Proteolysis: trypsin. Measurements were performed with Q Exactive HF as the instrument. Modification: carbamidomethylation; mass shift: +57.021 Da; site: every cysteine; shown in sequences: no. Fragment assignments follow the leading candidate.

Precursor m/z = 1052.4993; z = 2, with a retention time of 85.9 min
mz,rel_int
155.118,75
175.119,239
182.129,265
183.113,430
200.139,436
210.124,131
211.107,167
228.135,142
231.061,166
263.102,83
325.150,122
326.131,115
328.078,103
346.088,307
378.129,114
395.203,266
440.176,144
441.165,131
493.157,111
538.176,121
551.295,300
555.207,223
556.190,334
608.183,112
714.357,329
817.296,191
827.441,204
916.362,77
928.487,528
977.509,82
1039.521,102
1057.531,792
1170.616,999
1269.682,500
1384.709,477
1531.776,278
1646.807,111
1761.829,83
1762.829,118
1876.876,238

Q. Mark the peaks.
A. y1 at 175.12 | a2 at 200.14 | b2-H2O at 210.12 | b2-NH3 at 211.11 | b2 at 228.14 | internal DD at 231.06 | internal DF at 263.10 | b3-H2O at 325.15 | b3-NH3 at 326.13 | internal DDD at 346.09 | internal DDF at 378.13 | y3 at 395.20 | b4-H2O at 440.18 | b4-NH3 at 441.17 | internal DDDF at 493.16 | y5 at 551.30 | b5-H2O at 555.21 | b5-NH3 at 556.19 | y6 at 714.36 | b7-H2O at 817.30 | y7 at 827.44 | b8-H2O at 916.36 | y8 at 928.49 | y9-H2O at 1039.52 | y9 at 1057.53 | y10 at 1170.62 | y11 at 1269.68 | y12 at 1384.71 | y13 at 1531.78 | y14 at 1646.81 | y15 at 1761.83 | y15 M+1 at 1762.83

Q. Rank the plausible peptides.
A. QVDDDFDVIETLYGVGYR
ID confidence: very strong
Lower-ranked matches: none

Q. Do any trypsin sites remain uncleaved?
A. Count: 0.

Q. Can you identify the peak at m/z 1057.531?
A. At m/z 1057.531 the ion is y9, which denotes the last 9 residues (ETLYGVGYR), charge 1+.

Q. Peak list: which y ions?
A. y1, y3, y5, y6, y7, y8, y9, y10, y11, y12, y13, y14 and y15.

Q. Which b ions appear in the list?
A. b2.